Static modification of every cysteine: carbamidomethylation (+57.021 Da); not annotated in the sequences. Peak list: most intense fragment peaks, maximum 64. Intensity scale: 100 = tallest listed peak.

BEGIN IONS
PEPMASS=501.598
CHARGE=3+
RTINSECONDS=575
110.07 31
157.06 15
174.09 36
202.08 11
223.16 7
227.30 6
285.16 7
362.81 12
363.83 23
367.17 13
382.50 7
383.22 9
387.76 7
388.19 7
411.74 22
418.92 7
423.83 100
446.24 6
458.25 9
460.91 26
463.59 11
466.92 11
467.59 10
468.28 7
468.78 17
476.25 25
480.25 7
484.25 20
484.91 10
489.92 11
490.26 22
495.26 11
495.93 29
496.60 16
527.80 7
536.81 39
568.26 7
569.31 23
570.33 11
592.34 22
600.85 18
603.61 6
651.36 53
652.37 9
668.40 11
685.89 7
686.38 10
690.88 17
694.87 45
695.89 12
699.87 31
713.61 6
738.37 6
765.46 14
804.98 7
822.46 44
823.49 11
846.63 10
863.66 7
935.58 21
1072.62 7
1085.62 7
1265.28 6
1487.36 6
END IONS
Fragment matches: y4 = 569.31; y4^2 = 285.16; y6^2 = 383.22; y7 = 822.46; y7^2 = 411.74; y8^2 = 468.28; y9 = 1072.62; y9^2 = 536.81; y11^2 = 651.36; y12^2 = 694.87; b2 = 202.08; y9-H2O^2 = 527.80; a2 = 174.09; parent-NH3^3 = 495.93; internal TQH = 367.17; H immonium = 110.07
Candidate: NSTQHLGPVHREK [99%]
PTMs: none
Calculated mass: 1501.7750 Da
Explained intensity: 36%

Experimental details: Taxon: Homo sapiens. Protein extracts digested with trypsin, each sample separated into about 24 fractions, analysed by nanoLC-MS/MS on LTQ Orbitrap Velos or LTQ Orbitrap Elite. Enzymatic digestion was performed using trypsin. The fragmentation method was HCD.